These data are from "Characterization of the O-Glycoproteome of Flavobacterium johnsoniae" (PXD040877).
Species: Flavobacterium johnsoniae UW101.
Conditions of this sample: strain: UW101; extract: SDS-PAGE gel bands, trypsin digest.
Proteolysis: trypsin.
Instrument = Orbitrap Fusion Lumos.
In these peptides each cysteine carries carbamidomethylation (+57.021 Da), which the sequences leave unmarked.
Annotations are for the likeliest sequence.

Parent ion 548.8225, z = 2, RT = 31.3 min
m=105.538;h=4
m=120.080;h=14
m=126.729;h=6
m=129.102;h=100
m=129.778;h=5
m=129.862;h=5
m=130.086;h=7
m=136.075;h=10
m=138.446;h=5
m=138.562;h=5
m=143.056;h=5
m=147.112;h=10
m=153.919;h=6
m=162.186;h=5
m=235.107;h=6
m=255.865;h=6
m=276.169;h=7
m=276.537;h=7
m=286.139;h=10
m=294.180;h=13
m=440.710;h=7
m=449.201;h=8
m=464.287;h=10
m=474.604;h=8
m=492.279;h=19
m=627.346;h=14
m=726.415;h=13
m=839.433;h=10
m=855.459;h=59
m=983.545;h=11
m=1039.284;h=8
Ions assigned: 147.112: y1 +K; 294.180: y2 +F; 464.287: y4 +GI; 627.346: y5 +Y; 726.415: y6 +V; 855.459: y7 +E; 983.545: y8 +K; 492.279: y8^2; 129.102: y1-H2O; 130.086: y1-NH3; 276.169: y2-H2O; 449.201: internal EVYG; 120.080: imm(F); 136.075: imm(Y)
Potential peptides: {"IKEVYGIFK": 0.99}
PTMs: none; Calculated monoisotopic mass: 1095.6328 Da; Precursor mass error: -2.2 ppm; Share of listed intensity explained: 73%; Backbone bonds with an ion: 7 of 8; Protein: Adenylosuccinate synthetase (purA, A5FHR3); Taxon: Flavobacterium johnsoniae